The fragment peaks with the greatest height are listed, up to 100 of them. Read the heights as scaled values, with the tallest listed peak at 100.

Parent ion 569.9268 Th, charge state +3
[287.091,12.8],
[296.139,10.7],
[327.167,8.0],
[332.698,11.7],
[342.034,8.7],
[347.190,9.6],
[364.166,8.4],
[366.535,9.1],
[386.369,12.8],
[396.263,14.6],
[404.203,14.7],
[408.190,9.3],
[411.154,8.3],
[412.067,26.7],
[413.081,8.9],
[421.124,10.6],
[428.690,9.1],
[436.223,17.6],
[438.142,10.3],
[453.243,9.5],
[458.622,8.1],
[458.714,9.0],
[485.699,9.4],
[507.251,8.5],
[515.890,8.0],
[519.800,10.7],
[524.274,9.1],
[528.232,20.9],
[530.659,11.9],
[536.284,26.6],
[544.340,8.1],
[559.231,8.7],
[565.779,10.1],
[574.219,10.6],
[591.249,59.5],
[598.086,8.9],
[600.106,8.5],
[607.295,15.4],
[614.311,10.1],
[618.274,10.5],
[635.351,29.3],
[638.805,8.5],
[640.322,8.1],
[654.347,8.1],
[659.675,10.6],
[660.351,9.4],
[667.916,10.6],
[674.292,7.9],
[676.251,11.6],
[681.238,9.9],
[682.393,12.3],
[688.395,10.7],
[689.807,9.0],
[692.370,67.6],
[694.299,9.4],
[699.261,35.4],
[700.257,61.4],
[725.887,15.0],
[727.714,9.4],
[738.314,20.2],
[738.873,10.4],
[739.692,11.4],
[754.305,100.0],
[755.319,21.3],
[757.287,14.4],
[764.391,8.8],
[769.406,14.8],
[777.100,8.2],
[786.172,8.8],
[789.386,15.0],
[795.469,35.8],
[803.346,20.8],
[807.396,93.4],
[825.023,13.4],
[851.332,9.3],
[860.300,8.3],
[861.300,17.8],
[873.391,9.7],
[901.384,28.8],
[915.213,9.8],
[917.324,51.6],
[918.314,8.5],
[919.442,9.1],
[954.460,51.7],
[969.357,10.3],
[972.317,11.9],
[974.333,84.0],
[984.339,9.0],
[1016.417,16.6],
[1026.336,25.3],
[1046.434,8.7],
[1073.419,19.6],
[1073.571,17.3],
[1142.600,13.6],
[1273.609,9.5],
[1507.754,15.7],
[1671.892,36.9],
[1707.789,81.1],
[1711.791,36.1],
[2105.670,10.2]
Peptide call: GDRFDYFDGVC[Carbamidomethyl]TKK (90%)
Molecular formula: C75H110N20O24S
Theoretical neutral mass: 1706.7723 Da
Explained intensity: 29%
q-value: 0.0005
Neutral mass: 1706.759 Da
Marked peaks: b6 at 754.305, y7 at 807.396, y6 at 692.370, b5 at 591.249, y8 at 954.460, y5 at 635.351, b7 at 901.384, y4 at 536.284, b9 at 1073.419, b8 at 1016.417, y7-H2O at 789.386, y7++ at 404.203, b5-NH3 at 574.219

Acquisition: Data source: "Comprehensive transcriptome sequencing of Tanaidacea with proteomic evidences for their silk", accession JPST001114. The sample was sourced from Zeuxo ezoensis. Transcriptomes of 23 tanaidacean crustaceans were sequenced to find silk genes, and the silk of Zeuxo ezoensis was analysed by proteomics to confirm the silk proteins. The MS part consists of one blank and five silk protein samples. Protease: trypsin. Source instrument: timsTOF Pro.